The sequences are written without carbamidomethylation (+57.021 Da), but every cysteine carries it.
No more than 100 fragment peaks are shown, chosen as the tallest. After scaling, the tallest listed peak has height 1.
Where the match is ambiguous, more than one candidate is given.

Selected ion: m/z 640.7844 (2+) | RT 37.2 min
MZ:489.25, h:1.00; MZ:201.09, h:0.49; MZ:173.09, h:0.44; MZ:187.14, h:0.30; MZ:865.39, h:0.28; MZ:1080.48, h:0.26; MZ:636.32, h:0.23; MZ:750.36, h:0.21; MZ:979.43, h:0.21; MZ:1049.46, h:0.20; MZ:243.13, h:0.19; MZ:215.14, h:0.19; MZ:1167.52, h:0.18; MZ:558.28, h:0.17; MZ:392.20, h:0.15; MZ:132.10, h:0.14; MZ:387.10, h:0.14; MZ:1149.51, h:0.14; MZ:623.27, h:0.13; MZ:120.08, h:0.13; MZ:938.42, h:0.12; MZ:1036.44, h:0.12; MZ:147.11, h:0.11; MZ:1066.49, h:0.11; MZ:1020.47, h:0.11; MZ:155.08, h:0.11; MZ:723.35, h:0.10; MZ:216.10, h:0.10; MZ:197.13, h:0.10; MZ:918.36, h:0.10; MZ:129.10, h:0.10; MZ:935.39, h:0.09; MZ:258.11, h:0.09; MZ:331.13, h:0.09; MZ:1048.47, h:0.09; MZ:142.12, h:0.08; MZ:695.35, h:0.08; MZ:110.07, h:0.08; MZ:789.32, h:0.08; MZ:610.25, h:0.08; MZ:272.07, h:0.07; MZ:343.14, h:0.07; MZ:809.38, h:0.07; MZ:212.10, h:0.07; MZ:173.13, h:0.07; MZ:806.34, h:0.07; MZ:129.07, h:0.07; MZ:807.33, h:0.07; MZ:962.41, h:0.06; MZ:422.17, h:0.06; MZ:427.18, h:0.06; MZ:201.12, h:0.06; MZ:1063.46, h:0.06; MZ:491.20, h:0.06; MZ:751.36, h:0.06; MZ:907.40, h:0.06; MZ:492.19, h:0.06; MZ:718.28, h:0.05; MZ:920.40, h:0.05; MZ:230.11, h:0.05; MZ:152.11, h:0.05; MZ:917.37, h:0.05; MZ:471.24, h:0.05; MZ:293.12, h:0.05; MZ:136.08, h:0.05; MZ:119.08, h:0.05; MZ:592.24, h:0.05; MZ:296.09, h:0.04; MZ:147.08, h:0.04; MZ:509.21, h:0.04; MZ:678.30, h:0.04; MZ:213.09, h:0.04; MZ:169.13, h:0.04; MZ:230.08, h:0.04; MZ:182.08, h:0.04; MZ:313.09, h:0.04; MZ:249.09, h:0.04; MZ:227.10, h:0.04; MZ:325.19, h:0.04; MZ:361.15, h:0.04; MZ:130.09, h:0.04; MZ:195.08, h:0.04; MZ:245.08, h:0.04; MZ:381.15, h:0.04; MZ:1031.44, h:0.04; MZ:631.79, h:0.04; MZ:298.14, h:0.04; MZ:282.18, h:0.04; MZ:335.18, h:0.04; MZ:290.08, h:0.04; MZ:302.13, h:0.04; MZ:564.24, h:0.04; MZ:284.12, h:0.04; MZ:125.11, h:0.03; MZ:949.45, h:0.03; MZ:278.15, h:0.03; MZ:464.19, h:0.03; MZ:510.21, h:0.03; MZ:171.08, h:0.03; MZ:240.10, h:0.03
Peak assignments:
- immonium F, 120.08
- y(1)-H2O, 129.10
- y(1)-NH3, 130.09
- y(1), 147.11
- a(2), 173.09
- b(2), 201.09
- internal PGG, 212.10
- y(2), 278.15
- b(3)-H2O, 284.12
- b(3), 302.13
- internal TND, 331.13
- y(3), 335.18
- internal PGGM, 343.14
- y(4), 392.20
- y(5), 489.25
- y(6), 636.32
- y(7), 750.36
- y(8), 865.39
- y(9)-NH3, 962.41
- y(9), 979.43
- y(10)-NH3, 1063.46
- y(10), 1080.48
Sequences that fit: {"AETNDNFPGGMK": "99%"}
PTMs: none; Calculated monoisotopic mass: 1279.5503 Da; Mass error: +3.1 ppm; Explained intensity: 41%; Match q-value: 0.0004; Specificity: one end was not made by the enzyme

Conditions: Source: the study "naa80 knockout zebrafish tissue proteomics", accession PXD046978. Source species: Danio rerio. The sample was digested using trypsin. The fragmentation method was HCD, and the measurements were made on Orbitrap Exploris 480.